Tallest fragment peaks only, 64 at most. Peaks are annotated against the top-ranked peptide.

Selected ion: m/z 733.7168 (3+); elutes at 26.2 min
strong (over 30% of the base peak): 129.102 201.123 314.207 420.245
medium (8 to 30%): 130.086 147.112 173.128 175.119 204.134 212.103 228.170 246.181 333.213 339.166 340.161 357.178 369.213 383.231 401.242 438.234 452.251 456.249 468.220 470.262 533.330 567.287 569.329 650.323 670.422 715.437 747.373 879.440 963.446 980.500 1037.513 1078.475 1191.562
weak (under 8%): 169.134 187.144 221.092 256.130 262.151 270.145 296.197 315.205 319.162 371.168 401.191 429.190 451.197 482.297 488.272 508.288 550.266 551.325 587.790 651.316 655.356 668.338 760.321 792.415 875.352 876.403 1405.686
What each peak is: 147.11 y1 +K | 204.13 y2 +G | 319.16 y3 +N(deam) | 747.37 y7 | 963.45 y9 +SE | 1078.48 y10 +D | 1191.56 y11 +I | 1405.69 y13 +TI | 228.17 b2 +VK | 129.10 y1-H2O | 130.09 y1-NH3
Best match: VKPNQQVTIIDSEGNTRN(deam)GK (0.98)
Mods: deamidation on N18
Theoretical neutral mass: 2198.1291 Da
Error: -0.3 ppm
Protein: Large ribosomal subunit assembly factor BipA (typA, B4EZC1)
Position in protein: 231-250
Protein's organism: Proteus mirabilis
Order not shown by the fragments: V1-K2, P3-V7, T8-I9, S12-E13, G14-R17

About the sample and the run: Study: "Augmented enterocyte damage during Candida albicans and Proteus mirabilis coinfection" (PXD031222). The study's record names Candida albicans and Proteus mirabilis HI4320. The sample: strain: HI4320; medium: KBM cell culture medium; treatment: none (unconditioned medium); time: 5 h. The protein sample was treated with trypsin for digestion. MS used: Q Exactive HF.